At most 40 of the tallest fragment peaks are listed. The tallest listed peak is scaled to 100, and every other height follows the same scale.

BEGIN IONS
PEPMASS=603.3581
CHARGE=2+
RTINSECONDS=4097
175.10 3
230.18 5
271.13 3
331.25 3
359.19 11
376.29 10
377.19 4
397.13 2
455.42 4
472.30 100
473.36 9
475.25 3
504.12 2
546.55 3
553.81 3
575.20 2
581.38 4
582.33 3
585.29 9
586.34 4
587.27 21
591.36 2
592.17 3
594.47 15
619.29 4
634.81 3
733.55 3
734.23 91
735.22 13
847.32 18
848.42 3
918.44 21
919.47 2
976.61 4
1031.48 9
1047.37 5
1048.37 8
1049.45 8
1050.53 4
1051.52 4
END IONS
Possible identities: {"(tmt)-ELFDLALR": "99%"}
Chemical formula: C53[13C]4H93N12[15N]O15
Explained intensity: 71%
Bonds covered: 3 of 7
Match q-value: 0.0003
Protein: Cytoplasmic FMR1-interacting protein 2 (CYFIP2, Q96F07)
Location: 388-395
Organism: Homo sapiens
Residues whose order the peaks leave open: E1-F3, D4-A6
Ion assignments: 472.30 -> y(4)+ or b(2)+; 734.23 -> y(6)+ or b(4)+; 918.44 -> b(6)+; 587.27 -> y(5)+; 847.32 -> b(5)+ or y(7)+; 594.47 -> p-H2O++; 359.19 -> y(3)+ or b(1)+; 1031.48 -> b(7)+; 619.29 -> b(3)+; 271.13 -> y(2)-NH3+; 331.25 -> a(1)+; 175.10 -> y(1)+; 919.47 -> b(6)+ 13C; 591.36 -> a(3)+

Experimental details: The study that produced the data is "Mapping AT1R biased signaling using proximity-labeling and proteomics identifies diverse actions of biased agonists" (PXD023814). Sample source (organism): Homo sapiens. Experimental condition: material: cells (streptavidin-enriched proximity-labeled proteins); genotype: doxycycline-inducible AT1R-APEX overexpression; extract: biotin-streptavidin enrichment; method: TMT multiplexed labeling, Orbitrap. Digestion: trypsin. The experiment used CID for fragmentation. Expect fragment mass errors of up to 0.5 m/z.